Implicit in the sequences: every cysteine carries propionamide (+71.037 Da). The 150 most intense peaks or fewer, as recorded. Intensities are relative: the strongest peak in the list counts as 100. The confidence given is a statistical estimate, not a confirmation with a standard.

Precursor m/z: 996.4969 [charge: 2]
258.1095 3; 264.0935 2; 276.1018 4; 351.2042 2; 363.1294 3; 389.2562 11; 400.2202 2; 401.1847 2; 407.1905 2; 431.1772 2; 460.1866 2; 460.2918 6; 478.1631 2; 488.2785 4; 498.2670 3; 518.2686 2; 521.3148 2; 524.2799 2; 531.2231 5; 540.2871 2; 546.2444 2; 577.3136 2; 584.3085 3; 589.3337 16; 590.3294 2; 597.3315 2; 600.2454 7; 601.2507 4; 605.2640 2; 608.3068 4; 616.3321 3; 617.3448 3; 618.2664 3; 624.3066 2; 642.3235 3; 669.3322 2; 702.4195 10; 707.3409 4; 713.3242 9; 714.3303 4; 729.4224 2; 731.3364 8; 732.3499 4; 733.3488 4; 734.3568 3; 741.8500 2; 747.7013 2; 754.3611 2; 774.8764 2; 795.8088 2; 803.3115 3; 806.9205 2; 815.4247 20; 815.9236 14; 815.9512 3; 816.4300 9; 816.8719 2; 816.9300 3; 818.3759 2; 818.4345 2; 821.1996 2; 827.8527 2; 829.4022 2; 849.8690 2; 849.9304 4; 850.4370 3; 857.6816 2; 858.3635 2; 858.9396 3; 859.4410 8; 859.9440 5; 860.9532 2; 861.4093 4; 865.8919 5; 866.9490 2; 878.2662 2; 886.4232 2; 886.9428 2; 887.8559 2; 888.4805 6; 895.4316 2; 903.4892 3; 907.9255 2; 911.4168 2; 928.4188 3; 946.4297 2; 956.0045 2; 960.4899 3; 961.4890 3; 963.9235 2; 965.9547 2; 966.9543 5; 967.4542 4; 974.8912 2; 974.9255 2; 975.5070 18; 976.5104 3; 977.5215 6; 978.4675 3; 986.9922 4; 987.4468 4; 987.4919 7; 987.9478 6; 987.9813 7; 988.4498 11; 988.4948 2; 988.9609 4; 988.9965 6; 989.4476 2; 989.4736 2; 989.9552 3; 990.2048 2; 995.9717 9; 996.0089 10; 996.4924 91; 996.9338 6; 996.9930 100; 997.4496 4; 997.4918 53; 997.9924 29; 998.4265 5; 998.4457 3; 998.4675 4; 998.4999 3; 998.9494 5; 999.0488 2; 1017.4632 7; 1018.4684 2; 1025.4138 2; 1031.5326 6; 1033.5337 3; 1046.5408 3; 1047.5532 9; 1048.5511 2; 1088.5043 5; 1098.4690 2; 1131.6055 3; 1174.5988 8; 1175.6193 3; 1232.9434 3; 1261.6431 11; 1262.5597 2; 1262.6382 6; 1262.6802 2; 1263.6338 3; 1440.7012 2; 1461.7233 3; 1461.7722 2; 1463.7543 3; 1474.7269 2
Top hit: TCSPASLSQASADLEATLR - confident, 99%
Modified residues: only the fixed ones | Theoretical neutral mass: 1990.9630 Da | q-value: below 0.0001 | Protein's organism: Homo sapiens | Residues whose order the peaks leave open: T1-C2, A12-D13, T17-R19
Peaks accounted for: parent++ isotope (996.9930), parent++ (996.4924), parent++ 2nd isotope (997.4918), parent++ 3rd isotope (997.9924), y16++ (815.4247), y9 (975.5070), y5 (589.3337), y16++ isotope (815.9236), y3 (389.2562), y12 (1261.6431), y6 (702.4195), y16++ 2nd isotope (816.4300), b7-H2O (713.3242), b7 (731.3364), y11 (1174.5988), b10 (1017.4632), b6-H2O (600.2454), parent-NH3++ (987.9813), parent-H2O++ (987.4919), y12 isotope (1262.6382), y8 (888.4805), y4 (460.2918), b5 (531.2231), b2 (276.1018), b7-H2O isotope (714.3303), y17-H2O++ (849.9304), b6-H2O isotope (601.2507), y9 isotope (976.5104), internal PASLSQ (584.3085), b3 (363.1294), y17-H2O++ isotope (850.4370), y12 2nd isotope (1263.6338), y16++ 3rd isotope (816.9300), b6 (618.2664), b9-H2O (928.4188), y10 (1046.5408), y17++ (858.9396), b4 (460.1866), internal LSQA (400.2202), b8 (818.3759), b10 isotope (1018.4684), a10 (989.4736), y16-NH3++ (806.9205), y14 (1461.7722), b9 (946.4297)
Probably co-isolated: M(ox)LSAVSQQVQCIQEALR (2+, m/z 996.01): b5 (518.2686), y6 (729.4224), b8 (861.4093), y8 (1031.5326)

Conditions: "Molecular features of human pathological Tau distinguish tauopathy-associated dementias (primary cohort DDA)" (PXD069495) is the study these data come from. Sample origin: Homo sapiens. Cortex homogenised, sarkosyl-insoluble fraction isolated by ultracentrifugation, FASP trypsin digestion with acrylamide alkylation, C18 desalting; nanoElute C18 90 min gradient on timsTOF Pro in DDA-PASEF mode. Recorded for this sample: material: cerebral cortex; clinical group: chronic traumatic encephalopathy; extract: sarkosyl-insoluble fraction. Digest: trypsin. The instrument in this experiment was timsTOF Pro.